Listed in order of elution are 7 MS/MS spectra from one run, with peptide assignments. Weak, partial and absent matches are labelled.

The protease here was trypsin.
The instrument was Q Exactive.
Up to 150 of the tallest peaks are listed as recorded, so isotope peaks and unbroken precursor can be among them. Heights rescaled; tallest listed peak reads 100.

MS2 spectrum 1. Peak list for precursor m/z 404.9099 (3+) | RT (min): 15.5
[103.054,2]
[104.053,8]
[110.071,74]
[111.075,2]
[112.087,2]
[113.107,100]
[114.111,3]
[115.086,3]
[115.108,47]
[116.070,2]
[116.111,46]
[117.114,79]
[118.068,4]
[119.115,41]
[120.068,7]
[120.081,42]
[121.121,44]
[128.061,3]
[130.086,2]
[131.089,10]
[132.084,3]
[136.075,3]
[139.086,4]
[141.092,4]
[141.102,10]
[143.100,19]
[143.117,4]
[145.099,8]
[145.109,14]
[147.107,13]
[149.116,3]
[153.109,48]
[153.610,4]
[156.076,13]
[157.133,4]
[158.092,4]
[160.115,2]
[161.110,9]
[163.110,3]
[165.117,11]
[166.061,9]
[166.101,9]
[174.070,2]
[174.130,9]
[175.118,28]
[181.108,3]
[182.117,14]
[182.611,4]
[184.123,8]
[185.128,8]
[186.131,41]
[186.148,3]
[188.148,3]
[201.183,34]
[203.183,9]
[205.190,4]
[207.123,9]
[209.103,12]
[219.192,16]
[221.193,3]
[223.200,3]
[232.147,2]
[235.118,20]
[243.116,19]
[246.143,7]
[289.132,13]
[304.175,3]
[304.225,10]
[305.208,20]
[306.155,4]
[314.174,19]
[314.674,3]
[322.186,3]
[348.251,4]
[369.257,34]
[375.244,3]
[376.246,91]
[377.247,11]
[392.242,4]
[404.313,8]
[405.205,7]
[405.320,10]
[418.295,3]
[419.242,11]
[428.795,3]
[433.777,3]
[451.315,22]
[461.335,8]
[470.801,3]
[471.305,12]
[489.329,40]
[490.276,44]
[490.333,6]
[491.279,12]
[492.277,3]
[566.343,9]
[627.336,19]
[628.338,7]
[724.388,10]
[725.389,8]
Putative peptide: [+304.2054]-ALPHAIMR [99%]
Formula: C47[13C]7H93N16[15N]O12S; Residues the ladder does not order: none
Ions assigned: 175.12 y1 | 306.16 y2 | 419.24 y3 | 490.28 y4 | 627.34 y5 | 314.17 y5++ | 724.39 y6 | 376.25 b1 | 489.33 b2 | 158.09 y1-NH3 | 289.13 y2-NH3 | 348.25 a1 | 461.34 a2 | 322.19 int. HAI | 104.05 M immonium | 110.07 H immonium | 112.09 R-NH3 immonium | 305.21 cleaved tag | 113.11 tag reporter | 114.11 tag reporter | 115.11 tag reporter | 116.11 tag reporter | 117.11 tag reporter | 119.12 tag reporter | 121.12 tag reporter | 111.08 H immonium isotope | 314.67 y5++ isotope | 377.25 b1 isotope | 490.33 b2 isotope | 491.28 y4 isotope | 628.34 y5 isotope | 725.39 y6 isotope

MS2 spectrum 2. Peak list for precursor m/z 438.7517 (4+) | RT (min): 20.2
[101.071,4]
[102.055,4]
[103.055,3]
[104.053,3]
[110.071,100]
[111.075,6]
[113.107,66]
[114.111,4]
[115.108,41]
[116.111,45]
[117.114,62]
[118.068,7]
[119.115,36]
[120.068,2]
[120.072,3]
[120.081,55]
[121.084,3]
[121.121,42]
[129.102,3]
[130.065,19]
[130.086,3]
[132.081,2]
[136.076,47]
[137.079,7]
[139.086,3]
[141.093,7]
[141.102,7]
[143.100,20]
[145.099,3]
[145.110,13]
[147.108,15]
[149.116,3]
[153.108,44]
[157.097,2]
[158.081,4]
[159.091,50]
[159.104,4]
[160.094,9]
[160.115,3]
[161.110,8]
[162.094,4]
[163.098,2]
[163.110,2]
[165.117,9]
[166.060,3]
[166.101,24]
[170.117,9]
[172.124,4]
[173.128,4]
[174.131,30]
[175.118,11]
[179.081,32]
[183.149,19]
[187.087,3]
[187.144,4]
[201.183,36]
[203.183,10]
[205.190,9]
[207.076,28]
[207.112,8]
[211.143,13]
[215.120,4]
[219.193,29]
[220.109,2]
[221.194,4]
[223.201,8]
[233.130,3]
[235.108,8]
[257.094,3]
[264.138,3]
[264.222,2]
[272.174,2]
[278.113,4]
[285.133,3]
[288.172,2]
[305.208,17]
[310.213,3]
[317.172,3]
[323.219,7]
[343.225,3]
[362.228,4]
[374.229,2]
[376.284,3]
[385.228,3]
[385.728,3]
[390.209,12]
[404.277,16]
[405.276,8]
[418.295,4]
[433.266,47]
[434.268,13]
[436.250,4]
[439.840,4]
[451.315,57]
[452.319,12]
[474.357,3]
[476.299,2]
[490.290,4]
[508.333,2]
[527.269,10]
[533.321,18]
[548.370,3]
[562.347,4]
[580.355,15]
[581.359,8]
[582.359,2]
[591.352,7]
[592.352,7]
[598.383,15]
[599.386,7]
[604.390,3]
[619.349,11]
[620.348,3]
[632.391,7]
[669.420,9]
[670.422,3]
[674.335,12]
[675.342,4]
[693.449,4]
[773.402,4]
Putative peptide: [+304.2054]-VEVHPLVFHTNR [90%]
Formula: C73[13C]7H126N23[15N]O20; Residues the ladder does not order: P5-L6, T10-N11
Ions assigned: 175.12 y1 | 390.21 y3 | 527.27 y4 | 264.14 y4++ | 674.34 y5 | 773.40 y6 | 404.28 b1 | 533.32 b2 | 632.39 b3 | 385.23 b4++ | 376.28 a1 | 604.39 a3 | 102.06 E immonium | 110.07 H immonium | 113.11 tag reporter | 114.11 tag reporter | 115.11 tag reporter | 116.11 tag reporter | 117.11 tag reporter | 119.12 tag reporter | 121.12 tag reporter | 111.08 H immonium isotope | 675.34 y5 isotope

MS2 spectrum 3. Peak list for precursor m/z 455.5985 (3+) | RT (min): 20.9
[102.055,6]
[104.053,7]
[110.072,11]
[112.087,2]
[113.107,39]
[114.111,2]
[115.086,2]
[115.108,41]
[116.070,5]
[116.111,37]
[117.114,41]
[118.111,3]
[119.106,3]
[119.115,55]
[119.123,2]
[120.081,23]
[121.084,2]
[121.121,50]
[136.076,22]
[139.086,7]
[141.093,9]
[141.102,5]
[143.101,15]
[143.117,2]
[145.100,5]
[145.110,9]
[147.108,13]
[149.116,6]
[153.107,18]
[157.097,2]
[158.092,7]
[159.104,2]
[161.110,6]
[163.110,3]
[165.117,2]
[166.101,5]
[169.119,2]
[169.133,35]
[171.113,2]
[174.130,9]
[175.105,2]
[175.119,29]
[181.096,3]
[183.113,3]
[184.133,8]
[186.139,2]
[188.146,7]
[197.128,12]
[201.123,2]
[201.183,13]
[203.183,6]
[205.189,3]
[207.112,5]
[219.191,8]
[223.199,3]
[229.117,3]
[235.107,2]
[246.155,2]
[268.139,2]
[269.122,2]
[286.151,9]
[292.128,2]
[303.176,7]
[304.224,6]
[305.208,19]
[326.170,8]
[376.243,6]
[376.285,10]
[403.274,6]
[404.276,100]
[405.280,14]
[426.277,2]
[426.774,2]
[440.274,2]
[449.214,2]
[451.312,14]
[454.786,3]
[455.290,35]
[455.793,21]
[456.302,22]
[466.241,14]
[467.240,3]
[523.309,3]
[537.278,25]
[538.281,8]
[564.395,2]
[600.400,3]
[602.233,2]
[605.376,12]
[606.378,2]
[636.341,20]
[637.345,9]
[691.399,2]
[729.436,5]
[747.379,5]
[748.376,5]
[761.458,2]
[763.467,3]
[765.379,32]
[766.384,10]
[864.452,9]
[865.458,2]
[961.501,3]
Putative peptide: unassigned

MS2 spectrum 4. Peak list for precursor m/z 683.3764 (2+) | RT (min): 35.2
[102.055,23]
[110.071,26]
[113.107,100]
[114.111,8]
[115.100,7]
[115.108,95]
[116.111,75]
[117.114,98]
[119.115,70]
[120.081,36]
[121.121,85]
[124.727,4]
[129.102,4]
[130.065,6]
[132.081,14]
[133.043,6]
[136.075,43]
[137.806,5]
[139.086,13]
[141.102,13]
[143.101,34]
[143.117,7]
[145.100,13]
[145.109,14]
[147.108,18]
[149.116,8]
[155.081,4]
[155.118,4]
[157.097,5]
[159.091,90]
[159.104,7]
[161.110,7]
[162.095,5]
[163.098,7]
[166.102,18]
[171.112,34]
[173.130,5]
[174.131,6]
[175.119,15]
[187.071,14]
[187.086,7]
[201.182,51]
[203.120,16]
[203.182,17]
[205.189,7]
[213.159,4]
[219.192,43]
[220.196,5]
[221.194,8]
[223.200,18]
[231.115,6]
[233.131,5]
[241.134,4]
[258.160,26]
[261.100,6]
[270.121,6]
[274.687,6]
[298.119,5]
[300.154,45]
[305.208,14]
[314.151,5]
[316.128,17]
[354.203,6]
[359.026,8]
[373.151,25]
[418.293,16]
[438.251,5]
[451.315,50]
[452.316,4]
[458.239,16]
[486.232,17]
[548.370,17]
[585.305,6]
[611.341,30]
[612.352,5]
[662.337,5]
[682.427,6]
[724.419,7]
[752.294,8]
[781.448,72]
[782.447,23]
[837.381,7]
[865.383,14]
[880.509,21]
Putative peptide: LGEWVGLC[+57.0215]K[+304.2054] [99%]
Formula: C55[13C]7H100N15[15N]O16S; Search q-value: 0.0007; Residues the ladder does not order: L1-G2
Ions assigned: 451.32 y1 | 611.34 y2 | 724.42 y3 | 781.45 y4 | 880.51 y5 | 171.11 b2 | 300.15 b3 | 486.23 b4 | 585.31 b5 | 143.12 a2 | 458.24 a4 | 102.06 E immonium | 133.04 C(cam) immonium | 159.09 W immonium | 305.21 cleaved tag | 113.11 tag reporter | 114.11 tag reporter | 115.11 tag reporter | 116.11 tag reporter | 117.11 tag reporter | 119.12 tag reporter | 121.12 tag reporter | 452.32 y1 isotope | 782.45 y4 isotope

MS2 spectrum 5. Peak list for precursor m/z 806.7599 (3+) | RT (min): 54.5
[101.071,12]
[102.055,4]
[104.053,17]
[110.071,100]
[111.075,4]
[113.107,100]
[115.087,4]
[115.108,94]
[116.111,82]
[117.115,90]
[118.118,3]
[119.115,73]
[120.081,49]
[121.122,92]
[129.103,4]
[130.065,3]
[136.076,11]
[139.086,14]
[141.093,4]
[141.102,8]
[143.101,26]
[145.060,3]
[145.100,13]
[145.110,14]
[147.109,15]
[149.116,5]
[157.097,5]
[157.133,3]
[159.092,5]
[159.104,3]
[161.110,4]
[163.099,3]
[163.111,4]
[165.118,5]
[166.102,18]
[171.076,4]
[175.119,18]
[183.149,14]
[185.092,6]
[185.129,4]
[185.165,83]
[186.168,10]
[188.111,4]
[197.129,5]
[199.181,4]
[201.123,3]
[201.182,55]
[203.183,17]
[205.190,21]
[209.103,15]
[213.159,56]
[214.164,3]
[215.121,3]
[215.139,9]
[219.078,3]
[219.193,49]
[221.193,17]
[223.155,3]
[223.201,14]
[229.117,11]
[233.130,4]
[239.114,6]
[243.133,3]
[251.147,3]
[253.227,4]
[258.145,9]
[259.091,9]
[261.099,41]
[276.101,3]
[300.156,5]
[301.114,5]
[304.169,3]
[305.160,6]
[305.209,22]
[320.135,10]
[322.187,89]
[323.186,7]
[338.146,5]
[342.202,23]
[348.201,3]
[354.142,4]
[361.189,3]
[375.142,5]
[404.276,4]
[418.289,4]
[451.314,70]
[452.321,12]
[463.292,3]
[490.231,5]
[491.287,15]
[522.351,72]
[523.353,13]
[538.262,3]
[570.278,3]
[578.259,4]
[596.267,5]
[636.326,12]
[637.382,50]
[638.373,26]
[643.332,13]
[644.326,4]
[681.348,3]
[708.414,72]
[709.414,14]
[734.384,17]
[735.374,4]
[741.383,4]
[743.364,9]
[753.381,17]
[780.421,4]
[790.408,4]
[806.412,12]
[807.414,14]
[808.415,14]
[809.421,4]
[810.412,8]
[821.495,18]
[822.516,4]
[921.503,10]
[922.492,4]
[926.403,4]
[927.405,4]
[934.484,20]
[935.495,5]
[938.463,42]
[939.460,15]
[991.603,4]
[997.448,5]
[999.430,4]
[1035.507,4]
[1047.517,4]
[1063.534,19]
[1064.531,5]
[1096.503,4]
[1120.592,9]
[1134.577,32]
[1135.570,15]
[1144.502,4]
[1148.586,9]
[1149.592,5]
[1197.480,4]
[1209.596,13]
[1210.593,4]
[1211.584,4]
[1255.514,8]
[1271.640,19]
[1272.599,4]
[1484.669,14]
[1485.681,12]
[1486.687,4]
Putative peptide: [+304.2054]-WFNGQPIHAELSPVTDFR [90%]
Formula: C105[13C]7H164N29[15N]O30; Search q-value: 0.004; Residues the ladder does not order: N3-Q5, P6-I7, L11-S12, P13-V14, T15-D16
Ions assigned: 175.12 y1 | 322.19 y2 | 538.26 y4 | 734.38 y6 | 934.48 y8 | 1063.53 y9 | 1134.58 y10 | 1271.64 y11 | 636.33 y11++ | 741.38 y13++ | 491.29 b1 | 638.37 b2 | 305.16 y2-NH3 | 735.37 b3-NH3 | 790.41 b11-H2O++ | 463.29 a1 | 320.14 int. HAE-H2O | 338.15 int. HAE | 348.20 int. PIH | 101.07 Q immonium | 102.06 E immonium | 110.07 H immonium | 159.09 W immonium | 113.11 tag reporter | 115.11 tag reporter | 116.11 tag reporter | 117.12 tag reporter | 118.12 tag reporter | 119.12 tag reporter | 121.12 tag reporter | 111.08 H immonium isotope | 935.50 y8 isotope | 1064.53 y9 isotope

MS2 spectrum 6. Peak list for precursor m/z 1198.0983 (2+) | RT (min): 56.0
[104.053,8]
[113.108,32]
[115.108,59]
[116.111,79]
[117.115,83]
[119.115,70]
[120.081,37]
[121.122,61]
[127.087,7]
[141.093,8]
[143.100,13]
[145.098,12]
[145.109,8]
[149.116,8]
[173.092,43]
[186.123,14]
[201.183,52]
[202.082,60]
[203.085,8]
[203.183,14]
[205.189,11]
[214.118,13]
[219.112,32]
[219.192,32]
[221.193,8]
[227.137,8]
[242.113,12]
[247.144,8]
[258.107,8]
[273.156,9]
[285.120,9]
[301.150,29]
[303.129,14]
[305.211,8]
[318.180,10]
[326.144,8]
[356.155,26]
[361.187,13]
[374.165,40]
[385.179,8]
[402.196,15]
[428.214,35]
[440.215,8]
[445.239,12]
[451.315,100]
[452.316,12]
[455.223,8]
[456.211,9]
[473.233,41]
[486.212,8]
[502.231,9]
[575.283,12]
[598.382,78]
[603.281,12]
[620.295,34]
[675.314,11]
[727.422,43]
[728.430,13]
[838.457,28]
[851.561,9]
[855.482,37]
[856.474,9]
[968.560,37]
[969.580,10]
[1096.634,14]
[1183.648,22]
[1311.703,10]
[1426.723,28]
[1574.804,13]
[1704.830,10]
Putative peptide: ATSNVFAMFDQSQIQEFK[+304.2054] [99%]
Formula: C100[13C]7H163N26[15N]O33S; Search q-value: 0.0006; Residues the ladder does not order: A1-T2, S3-N4, M8-F9
Ions assigned: 451.32 y1 | 598.38 y2 | 727.42 y3 | 855.48 y4 | 968.56 y5 | 1096.63 y6 | 1183.65 y7 | 1311.70 y8 | 1426.72 y9 | 1704.83 y11 | 173.09 b2 | 374.17 b4 | 473.23 b5 | 620.30 b6 | 838.46 y4-NH3 | 242.11 b3-H2O | 356.16 b4-H2O | 455.22 b5-H2O | 456.21 b5-NH3 | 603.28 b6-NH3 | 145.10 a2 | 445.24 a5 | 186.12 int. NV-CO | 202.08 int. SN | 203.09 int. AM | 214.12 int. NV | 219.11 int. FA | 247.14 int. VF | 258.11 int. QE | 301.15 int. SNV | 303.13 int. TSN | 318.18 int. VFA | 402.20 int. TSNV | 104.05 M immonium | 305.21 cleaved tag | 113.11 tag reporter | 115.11 tag reporter | 116.11 tag reporter | 117.12 tag reporter | 119.12 tag reporter | 121.12 tag reporter | 452.32 y1 isotope | 728.43 y3 isotope

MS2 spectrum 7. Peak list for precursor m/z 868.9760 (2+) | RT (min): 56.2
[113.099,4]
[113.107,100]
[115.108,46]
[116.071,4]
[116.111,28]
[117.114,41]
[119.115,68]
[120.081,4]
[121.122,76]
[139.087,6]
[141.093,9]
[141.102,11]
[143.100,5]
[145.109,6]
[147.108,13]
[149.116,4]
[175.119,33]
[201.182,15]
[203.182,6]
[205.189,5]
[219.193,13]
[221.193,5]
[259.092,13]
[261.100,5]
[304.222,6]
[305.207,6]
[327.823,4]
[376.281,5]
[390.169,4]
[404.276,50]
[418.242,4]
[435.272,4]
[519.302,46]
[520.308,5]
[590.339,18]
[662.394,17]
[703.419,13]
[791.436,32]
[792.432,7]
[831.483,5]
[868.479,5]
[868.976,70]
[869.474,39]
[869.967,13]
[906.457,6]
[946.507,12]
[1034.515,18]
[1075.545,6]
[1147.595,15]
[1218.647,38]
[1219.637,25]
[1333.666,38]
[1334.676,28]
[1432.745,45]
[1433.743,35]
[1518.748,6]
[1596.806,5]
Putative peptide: unassigned